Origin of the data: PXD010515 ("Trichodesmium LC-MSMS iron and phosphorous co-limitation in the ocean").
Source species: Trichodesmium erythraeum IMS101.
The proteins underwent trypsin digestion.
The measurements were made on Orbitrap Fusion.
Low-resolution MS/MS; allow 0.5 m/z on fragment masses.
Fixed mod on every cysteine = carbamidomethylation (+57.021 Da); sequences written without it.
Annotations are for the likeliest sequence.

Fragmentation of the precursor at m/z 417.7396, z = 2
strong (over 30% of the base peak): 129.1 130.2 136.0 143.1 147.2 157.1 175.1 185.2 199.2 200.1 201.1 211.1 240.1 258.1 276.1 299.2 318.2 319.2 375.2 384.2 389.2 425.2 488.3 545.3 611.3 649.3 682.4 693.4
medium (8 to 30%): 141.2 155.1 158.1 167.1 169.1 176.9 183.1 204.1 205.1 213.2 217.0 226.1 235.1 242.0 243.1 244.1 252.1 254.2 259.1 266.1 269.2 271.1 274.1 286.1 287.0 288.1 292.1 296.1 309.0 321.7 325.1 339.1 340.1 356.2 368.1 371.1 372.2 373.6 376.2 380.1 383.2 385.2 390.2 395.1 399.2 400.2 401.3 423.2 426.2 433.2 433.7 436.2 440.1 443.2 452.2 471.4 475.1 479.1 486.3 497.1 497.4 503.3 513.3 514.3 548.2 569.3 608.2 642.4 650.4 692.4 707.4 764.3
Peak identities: y5(2+) at 318.2; y2 at 276.1; b2 at 143.1; y4 at 488.3; y3 at 375.2; b3 at 200.1; y1 at 147.2; y1-H2O at 129.1; y6 at 692.4
Ranking:
* AAGFLVEK (very high)
Modifications: none; Mass error: -0.1 ppm; Explained intensity: 15%; Source protein: Chaperonin GroEL 2 (groEL2, Q10WQ4); Protein's organism: Trichodesmium erythraeum